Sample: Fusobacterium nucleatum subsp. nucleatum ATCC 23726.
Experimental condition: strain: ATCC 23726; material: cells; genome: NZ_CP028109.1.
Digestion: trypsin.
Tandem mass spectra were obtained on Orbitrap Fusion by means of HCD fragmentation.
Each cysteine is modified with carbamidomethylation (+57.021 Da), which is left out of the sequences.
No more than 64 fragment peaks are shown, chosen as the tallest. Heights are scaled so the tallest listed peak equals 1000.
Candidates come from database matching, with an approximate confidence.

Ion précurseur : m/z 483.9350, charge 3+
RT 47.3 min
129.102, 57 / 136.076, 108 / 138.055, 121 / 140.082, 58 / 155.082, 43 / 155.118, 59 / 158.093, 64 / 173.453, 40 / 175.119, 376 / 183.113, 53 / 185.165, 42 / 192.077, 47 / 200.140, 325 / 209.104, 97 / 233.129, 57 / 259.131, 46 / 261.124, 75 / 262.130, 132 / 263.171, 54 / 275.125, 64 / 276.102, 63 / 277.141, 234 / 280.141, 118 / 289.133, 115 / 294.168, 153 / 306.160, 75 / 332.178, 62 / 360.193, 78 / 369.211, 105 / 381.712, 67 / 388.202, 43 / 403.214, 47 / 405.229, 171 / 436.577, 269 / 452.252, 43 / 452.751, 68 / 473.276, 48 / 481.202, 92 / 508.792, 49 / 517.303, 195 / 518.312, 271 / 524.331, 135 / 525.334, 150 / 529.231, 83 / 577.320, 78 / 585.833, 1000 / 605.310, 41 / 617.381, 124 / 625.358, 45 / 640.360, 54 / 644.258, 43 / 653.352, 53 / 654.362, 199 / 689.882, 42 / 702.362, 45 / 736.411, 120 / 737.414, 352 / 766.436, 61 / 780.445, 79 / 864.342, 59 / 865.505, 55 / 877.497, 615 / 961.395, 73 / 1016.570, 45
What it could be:
1) AAHHRPYVIVMR: 99%
Modified residues: none
Precursor error: +0.6 ppm
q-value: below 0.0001
Protein match: Probable cytosol aminopeptidase (pepA, Q8RHT8)
Neutral mass: 1448.783 Da
Interpreted peaks: 136.076 (Imm-Y), 158.093 (y1-NH3), 175.119 (y1), 209.104 (b4 2+), 233.129 (internal PY-CO), 261.124 (internal PY), 262.130 (b3-H2O), 275.125 (internal HH), 280.141 (b3), 289.133 (y2-NH3), 294.168 (internal HR), 306.160 (y2), 360.193 (internal PYV), 388.202 (y3-NH3), 405.229 (y3), 436.577 (y10 3+), 473.276 (internal PYVI), 508.792 (y8-NH3 2+), 517.303 (y8 2+), 518.312 (y4), 577.320 (y9-NH3 2+), 585.833 (y9 2+), 617.381 (y5), 654.362 (y10 2+), 689.882 (y11 2+), 780.445 (y6), 877.497 (y7), 1016.570 (y8-NH3)